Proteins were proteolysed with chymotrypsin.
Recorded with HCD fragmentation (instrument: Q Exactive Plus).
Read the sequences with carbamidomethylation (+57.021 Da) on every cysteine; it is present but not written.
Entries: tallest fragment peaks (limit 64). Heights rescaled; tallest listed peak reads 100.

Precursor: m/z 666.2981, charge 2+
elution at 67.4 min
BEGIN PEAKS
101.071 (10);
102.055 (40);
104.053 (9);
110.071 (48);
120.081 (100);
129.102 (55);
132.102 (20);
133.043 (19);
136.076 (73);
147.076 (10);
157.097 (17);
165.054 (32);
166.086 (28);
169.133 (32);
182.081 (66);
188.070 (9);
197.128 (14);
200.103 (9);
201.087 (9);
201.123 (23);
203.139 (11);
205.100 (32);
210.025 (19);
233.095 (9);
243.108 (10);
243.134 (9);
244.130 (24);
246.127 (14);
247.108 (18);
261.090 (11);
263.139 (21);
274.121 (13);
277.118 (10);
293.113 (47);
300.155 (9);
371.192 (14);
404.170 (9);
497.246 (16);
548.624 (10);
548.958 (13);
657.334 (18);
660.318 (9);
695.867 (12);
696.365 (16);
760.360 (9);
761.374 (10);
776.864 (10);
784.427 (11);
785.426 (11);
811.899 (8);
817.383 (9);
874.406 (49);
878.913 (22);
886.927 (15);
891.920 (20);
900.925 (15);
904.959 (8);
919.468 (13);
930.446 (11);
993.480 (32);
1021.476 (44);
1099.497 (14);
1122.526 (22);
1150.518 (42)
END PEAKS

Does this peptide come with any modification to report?
No modification to report.

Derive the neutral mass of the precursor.
1330.582 Da, from (m/z − 1.00728) × 2.

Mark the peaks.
[(182.081, "y1"), (1099.497, "y9"), (233.095, "b2"), (760.360, "b6"), (817.383, "b7"), (874.406, "b8"), (1021.476, "b9"), (1150.518, "b10"), (293.113, "y2-H2O"), (205.100, "a2"), (993.480, "a9"), (1122.526, "a10"), (102.055, "Imm-E"), (104.053, "Imm-M"), (120.081, "Imm-F"), (136.076, "Imm-Y")]

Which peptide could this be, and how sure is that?
- TMLREEGGFEY	0.99

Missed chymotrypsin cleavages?
Cleavage did not occur after L3 and F9; the total is 2.

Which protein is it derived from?
Coatomer subunit gamma-1 (COPG1, Q9Y678), residues 403 to 413.